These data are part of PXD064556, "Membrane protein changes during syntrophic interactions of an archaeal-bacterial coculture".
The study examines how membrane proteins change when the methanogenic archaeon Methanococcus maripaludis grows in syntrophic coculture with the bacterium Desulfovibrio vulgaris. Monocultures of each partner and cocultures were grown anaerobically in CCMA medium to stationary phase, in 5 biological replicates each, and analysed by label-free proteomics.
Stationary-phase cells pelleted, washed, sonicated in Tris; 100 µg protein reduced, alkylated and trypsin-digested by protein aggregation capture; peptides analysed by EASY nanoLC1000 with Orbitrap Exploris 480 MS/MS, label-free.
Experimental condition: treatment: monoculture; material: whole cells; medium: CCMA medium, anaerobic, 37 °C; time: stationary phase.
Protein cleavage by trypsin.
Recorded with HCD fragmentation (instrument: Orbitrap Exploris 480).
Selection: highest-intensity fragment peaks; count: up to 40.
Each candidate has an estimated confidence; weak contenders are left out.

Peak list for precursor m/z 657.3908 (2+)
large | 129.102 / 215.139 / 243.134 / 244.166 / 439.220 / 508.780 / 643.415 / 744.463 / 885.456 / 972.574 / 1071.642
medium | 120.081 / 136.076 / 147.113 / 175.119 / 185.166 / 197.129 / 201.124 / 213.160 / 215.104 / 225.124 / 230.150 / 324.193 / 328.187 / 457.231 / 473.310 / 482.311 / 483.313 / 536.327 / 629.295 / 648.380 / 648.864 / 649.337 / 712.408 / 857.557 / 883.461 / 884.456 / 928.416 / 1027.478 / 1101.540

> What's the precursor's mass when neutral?
1312.767 Da, calculated as (m/z − 1.00728) × 2.

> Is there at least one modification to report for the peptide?
No, there is none to report.

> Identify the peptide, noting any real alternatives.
{"EIVDITGLTKPK": "99%"}

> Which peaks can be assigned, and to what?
[(129.102, "y1-H2O"), (147.113, "y1"), (185.166, "internal IV-CO"), (213.160, "internal IV"), (215.104, "internal VD"), (215.139, "a2"), (225.124, "b2-H2O"), (230.150, "internal TK"), (243.134, "b2"), (244.166, "y2"), (324.193, "b3-H2O"), (328.187, "internal IVD"), (439.220, "b4-H2O"), (457.231, "b4"), (473.310, "y4"), (536.327, "y10^2"), (643.415, "y6"), (648.380, "parent-H2O^2"), (744.463, "y7"), (857.557, "y8"), (972.574, "y9"), (1071.642, "y10")]

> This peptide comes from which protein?
Conserved hypothetical Archael protein (MMP0402, Q6M069, Methanococcus maripaludis), residues 407 to 418.

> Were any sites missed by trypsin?
Missed cleavages: none.

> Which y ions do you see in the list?
y1, y2, y4, y6, y7, y8, y9 and y10.

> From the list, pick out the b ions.
b2 and b4.